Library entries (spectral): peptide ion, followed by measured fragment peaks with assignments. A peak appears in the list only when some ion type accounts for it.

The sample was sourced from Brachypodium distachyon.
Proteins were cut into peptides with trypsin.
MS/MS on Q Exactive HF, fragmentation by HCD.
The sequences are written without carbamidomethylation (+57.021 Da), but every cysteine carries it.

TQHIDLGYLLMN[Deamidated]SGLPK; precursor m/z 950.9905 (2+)
110.072 463 imm(H)
129.103 712 y1-H2O
136.075 147 imm(Y)
147.113 207 y1
183.149 139 int LP-CO
211.144 181 int LP
223.156 187 int HI-CO
226.154 200 y2-H2O
229.119 84 int ID
244.166 999 y2
251.150 257 int HI
349.162 115 b3-H2O
366.177 160 int HID
367.173 821 b3
414.272 84 y4
452.263 86 a4
480.258 200 b4
484.274 101 y5-NH3
501.303 559 y5
595.283 233 b5
616.328 255 y6
708.372 145 b6
747.370 168 y7
759.391 103 y14-NH3^2
765.383 104 b7
836.436 121 y15^2
860.453 104 y8
928.450 114 b8
973.526 95 y9
1041.544 308 b9
1136.584 83 y10
1137.581 84 b10-NH3
1154.611 114 b10
1193.624 232 y11
1306.689 108 y12
1421.722 179 y13
Estimated confidence: 90%